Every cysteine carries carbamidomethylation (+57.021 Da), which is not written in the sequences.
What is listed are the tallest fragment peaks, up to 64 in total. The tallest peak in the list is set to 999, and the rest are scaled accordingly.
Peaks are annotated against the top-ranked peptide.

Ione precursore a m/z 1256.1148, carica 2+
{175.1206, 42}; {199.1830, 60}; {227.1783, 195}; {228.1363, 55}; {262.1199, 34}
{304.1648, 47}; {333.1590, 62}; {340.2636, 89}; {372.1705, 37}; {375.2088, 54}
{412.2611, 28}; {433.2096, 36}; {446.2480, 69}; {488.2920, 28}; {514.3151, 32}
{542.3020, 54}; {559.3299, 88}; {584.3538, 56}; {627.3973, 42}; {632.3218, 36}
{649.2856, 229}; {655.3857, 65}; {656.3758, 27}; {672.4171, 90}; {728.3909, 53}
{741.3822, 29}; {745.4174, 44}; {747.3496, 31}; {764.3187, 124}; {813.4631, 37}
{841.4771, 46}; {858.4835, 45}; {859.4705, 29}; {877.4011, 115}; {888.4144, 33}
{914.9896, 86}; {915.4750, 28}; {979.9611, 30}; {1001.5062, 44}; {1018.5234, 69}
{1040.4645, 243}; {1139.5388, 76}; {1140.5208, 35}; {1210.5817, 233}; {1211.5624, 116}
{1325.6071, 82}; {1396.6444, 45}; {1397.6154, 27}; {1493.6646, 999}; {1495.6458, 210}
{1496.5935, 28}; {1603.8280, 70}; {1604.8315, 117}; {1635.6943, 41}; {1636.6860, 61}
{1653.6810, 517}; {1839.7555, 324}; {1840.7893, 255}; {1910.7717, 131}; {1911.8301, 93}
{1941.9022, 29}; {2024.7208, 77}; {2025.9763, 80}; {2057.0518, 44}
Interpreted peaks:
175.12  y_1 +R
304.16  y_2 +E
433.21  y_3 +E
649.29  y_5 +SE
764.32  y_6 +D
877.40  y_7 +L
1040.46  y_8 +Y
1139.54  y_9 +V
1210.58  y_10 +A
1325.61  y_11 +D
1396.64  y_12 +A
747.35  y_13^2 +P
227.18  b_2 +IL
340.26  b_3 +L
672.42  b_6 +FNA
858.48  b_7 +W
1018.52  b_8 +C
1635.69  y_14-H2O
1636.69  y_14-NH3
584.35  b_5-NH3
655.39  b_6-NH3
841.48  b_7-NH3
1001.51  b_8-NH3
199.18  a_2
262.12  FN internal
333.16  FNA internal
372.17  NAW internal
375.21  LFN internal
446.25  LFNA internal
488.29  LLFN internal
Assignment: ILLFNAWCPADAVYLDSEEER
Posterior probability: 0.99
Elemental formula: C113H167N27O36S; Precursor mass error: +14.4 ppm; Matched intensity: 39%; Cleavages seen: 16 of 20; Protein match: Protein-glutamine gamma-glutamyltransferase 2 (TGM2, P21980); Protein positions: 136-156; Observed mass: 2510.215 Da; Cleavage: one end was not made by the enzyme; Stretches of unproven order: F4-A6, S17-E18

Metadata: The sample derives from Homo sapiens. Conditions of this sample: strain: HK-2; material: cells; treatment: sodium oxalate. Digested with trypsin. Fragmentation by HCD; spectra measured on Q Exactive.